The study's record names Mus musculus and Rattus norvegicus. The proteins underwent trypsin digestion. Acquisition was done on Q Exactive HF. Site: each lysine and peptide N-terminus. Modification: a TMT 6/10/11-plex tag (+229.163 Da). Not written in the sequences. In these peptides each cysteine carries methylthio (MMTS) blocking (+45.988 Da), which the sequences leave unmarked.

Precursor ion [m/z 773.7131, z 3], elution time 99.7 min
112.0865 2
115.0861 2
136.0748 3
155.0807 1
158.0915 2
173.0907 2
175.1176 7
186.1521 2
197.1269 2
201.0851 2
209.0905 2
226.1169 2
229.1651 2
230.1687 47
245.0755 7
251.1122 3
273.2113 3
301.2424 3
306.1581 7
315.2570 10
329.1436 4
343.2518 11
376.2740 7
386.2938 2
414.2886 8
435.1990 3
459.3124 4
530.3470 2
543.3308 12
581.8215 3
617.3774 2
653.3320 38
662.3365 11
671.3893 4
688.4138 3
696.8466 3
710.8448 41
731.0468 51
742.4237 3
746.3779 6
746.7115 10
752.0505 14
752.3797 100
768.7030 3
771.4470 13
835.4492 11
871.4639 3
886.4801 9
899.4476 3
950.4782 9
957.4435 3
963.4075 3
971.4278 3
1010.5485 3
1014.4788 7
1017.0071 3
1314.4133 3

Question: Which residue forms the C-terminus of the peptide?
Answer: Lysine, written K.

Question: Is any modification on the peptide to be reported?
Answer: Yes. To report: oxidation on M11 and oxidation on M15.

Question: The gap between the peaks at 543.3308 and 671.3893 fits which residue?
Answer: With a residue mass of 128.0586, glutamine (Q) matches the gap of 128.0585.

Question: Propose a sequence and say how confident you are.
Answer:
1. LAEQAERYDDM[Oxidation]ASAM[Oxidation]K, high, 99%

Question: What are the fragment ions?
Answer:
112.09  imm(R-17)
136.07  imm(Y)
230.17  whole tag
315.26  a1
329.14  int AEQ
343.25  b1
376.27  y1
386.29  a2
414.29  b2
435.20  int RYD
459.31  y2-64
530.35  y3-64
543.33  b3
617.38  y4-64
653.33  b9^2+
671.39  b4
688.41  y5-64
710.84  b10^2+
742.42  b5
752.38  parent-64^3+
835.45  y6-64
871.46  b6
899.45  y6
950.48  y7-64
1010.55  b7-17
1014.48  y7

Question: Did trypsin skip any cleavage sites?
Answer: The number of missed sites is 1: after R7.

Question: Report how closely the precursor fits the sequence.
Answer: Against the calculated m/z of 773.7169, the error is -4.9 ppm.